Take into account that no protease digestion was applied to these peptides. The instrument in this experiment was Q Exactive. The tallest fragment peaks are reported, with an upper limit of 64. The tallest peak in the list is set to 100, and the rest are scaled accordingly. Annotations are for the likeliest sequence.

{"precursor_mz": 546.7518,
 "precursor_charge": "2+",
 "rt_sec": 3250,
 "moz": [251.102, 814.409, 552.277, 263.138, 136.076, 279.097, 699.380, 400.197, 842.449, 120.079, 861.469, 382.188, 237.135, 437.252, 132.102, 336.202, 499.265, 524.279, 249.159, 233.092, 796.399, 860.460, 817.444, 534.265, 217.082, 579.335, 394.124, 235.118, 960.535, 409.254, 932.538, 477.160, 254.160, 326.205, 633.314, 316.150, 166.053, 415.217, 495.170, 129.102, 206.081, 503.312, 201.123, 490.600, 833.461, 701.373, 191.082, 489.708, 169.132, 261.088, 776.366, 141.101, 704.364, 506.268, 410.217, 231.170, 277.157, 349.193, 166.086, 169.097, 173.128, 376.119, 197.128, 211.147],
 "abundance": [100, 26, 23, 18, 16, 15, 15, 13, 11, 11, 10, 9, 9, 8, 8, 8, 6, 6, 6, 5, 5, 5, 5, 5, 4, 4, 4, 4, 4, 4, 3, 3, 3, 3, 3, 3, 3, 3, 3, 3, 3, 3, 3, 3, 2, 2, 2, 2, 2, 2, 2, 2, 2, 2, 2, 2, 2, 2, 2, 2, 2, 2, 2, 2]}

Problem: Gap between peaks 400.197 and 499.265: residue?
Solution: Gap 99.068: valine (V), residue mass 99.068.

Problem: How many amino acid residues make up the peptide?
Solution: Peptide length = 9 residues.

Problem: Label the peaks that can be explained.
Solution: 251.10 a(2), 814.41 y(7), 263.14 y(2), 136.08 imm Y, 279.10 b(2), 699.38 y(6), 400.20 y(3), 120.08 imm F, 382.19 y(3)-H2O, 237.14 VH internal, 437.25 TVVH internal, 336.20 VVH internal, 499.27 y(4), 796.40 y(7)-H2O, 217.08 DT internal, 394.12 b(3), 235.12 HP internal, 477.16 b(4)-H2O, 316.15 DTV internal, 415.22 DTVV internal, 495.17 b(4), 201.12 TV internal, 261.09 b(2)-H2O, 166.09 y(1), 173.13 TV-CO internal

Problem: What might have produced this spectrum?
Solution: DYDTVVHPF
Confidence: very high, 99%
Next best: none

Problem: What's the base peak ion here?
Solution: m/z 251.102 is a(2): the first 2 residues (DY), charge 1+, minus CO.

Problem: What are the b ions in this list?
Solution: b2, b3 and b4.